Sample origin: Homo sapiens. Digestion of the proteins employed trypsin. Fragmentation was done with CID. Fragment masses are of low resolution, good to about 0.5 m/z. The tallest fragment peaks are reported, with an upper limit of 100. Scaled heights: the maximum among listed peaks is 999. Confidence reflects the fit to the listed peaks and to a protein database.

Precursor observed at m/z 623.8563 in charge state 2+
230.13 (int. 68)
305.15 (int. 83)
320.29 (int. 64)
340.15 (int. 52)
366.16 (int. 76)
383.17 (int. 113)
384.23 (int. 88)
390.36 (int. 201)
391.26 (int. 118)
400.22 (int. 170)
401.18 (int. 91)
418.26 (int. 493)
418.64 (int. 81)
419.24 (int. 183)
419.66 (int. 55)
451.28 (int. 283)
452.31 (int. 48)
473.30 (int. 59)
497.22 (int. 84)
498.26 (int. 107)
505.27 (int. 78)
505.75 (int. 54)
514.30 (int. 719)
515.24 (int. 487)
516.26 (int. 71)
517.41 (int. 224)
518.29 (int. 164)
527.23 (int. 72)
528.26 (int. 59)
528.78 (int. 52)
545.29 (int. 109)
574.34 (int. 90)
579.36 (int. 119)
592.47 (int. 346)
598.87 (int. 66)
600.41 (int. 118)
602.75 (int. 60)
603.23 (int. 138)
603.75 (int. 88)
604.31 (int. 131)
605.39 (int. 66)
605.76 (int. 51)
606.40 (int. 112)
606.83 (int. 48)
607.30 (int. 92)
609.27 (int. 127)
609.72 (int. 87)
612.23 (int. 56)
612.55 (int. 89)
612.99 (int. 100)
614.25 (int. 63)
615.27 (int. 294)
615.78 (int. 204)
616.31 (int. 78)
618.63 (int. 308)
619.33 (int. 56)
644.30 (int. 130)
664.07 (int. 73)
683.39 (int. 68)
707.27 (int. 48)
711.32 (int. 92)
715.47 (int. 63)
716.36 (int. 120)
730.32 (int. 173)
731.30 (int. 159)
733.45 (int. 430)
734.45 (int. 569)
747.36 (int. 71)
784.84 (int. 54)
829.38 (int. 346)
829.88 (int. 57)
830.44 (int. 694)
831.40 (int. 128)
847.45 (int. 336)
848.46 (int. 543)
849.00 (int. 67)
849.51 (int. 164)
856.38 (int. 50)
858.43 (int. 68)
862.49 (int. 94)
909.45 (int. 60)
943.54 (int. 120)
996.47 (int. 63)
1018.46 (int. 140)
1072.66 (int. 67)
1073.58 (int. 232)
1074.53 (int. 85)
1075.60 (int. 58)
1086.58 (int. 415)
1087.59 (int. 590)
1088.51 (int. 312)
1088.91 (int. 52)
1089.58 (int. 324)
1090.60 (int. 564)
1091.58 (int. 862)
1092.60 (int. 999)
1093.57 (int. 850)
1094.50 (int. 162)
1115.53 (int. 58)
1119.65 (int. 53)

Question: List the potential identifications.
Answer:
1. (tmtpro)-IVSENPQR (98%)

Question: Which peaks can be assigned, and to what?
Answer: 383.17 is y3-NH3 | 390.36 is a1 | 400.22 is y3 | 418.26 is b1 | 497.22 is y4-NH3 | 514.30 is y4 | 517.41 is b2 | 715.47 is b4-H2O | 730.32 is y6 | 733.45 is b4 | 829.38 is y7 | 830.44 is b5-NH3 | 831.40 is b5-NH3 iso1 | 847.45 is b5 | 1072.66 is b7

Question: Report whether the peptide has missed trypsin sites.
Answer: No, none.

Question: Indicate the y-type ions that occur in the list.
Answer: y3, y4, y6 and y7.

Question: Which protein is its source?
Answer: Malonate--CoA ligase ACSF3, mitochondrial (ACSF3, Q4G176), residues 389 to 396.

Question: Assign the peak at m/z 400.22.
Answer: Ion: y3. m/z: 400.22. Corresponds to the last 3 residues (PQR), charge 1+.